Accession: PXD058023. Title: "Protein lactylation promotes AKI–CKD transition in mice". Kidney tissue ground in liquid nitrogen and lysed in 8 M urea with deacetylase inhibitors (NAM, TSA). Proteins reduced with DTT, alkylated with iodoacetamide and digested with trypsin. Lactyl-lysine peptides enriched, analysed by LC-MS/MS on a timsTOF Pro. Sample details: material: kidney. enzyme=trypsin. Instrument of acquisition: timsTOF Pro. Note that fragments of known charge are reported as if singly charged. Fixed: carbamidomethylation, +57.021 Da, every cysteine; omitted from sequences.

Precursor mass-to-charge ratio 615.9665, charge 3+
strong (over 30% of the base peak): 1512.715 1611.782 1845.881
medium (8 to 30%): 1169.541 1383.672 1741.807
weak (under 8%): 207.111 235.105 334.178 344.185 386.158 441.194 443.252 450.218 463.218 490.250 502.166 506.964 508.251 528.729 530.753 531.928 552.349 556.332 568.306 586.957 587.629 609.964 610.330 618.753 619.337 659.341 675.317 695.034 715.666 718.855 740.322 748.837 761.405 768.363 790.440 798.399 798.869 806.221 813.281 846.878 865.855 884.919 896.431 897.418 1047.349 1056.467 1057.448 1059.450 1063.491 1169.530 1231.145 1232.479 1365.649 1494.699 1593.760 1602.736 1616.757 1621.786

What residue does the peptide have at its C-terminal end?
Lysine, written K.

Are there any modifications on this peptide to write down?
Yes. Modification list: hydroxyisobutyrylation on K5.

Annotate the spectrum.
896.43 y8+; 1056.47 y9+; 528.73 y9++; 1169.54 y10+; 1383.67 y11+; 1512.72 y12+; 1611.78 y13+; 586.96 y14+++; 235.11 b2+; 334.18 b3+; 463.22 b4+; 790.44 b6+; 1602.74 b13+; 1365.65 y11-H2O+; 1494.70 y12-H2O+; 1593.76 y13-H2O+; 1741.81 y14-NH3+; 659.34 b5-H2O+; 207.11 a2+; 609.96 parent-H2O+++; 1845.88 parent+; 344.19 internal EK[+86.0368]; 443.25 internal VEK[+86.0368]; 556.33 internal VEK[+86.0368]L

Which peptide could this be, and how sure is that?
SFVEK[+86.0368]LCSEQGNHPK, probability 90%